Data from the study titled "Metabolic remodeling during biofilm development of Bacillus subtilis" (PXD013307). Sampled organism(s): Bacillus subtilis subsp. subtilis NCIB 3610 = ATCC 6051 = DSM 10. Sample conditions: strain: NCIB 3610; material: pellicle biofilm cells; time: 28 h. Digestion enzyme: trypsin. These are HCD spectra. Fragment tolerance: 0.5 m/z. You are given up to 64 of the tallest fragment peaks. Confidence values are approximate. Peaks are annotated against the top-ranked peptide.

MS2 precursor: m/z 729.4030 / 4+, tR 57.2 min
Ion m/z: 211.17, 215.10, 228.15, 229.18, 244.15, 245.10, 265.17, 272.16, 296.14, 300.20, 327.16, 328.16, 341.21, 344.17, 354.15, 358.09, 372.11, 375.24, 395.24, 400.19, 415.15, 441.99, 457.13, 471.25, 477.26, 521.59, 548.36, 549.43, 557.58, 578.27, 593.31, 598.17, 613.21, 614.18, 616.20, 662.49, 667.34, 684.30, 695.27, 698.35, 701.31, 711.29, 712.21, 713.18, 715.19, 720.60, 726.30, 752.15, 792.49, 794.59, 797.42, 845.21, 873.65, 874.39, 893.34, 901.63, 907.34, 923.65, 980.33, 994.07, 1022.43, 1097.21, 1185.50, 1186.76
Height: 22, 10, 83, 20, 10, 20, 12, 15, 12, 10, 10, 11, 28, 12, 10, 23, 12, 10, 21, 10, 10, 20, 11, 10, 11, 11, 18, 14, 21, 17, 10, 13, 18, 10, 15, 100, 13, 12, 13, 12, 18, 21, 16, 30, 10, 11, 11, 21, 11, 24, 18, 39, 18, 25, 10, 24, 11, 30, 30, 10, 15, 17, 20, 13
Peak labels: 662.49 (y13^2+); 228.15 (b2); 845.21 (y16^2+ or b15^2+); 713.18 (y14^2+); 923.65 (y26-H2O^3+); 794.59 (y15^2+); 901.63 (y17^2+); 358.09 (b3-NH3 or b6^2+); 613.21 (y5); 797.42 (y7); 272.16 (y2); 698.35 (b6-NH3); 726.30 (y6); 715.19 (b6); 994.07 (y19^2+); 471.25 (b4-NH3); 614.18 (y5 13C); 375.24 (b3); 400.19 (y3)
Top candidate: QVFLNLVNNALTYTPEGGSVAINVKPR
Match confidence: 99%
Modified residues: none | Molecular formula: C131H212N36O39 | Error: +4.0 ppm | Intensity explained: 42% | Source protein: Alkaline phosphatase synthesis sensor protein PhoR (phoR, P23545) | Location: 470-496 | Organism: Bacillus subtilis | Neutral mass: 2913.583 Da | Residues whose order the peaks leave open: Q1-V2, L4-L6, V7-N8, N9-A10, L11-T12, P15-V20, N23-V24, P26-R27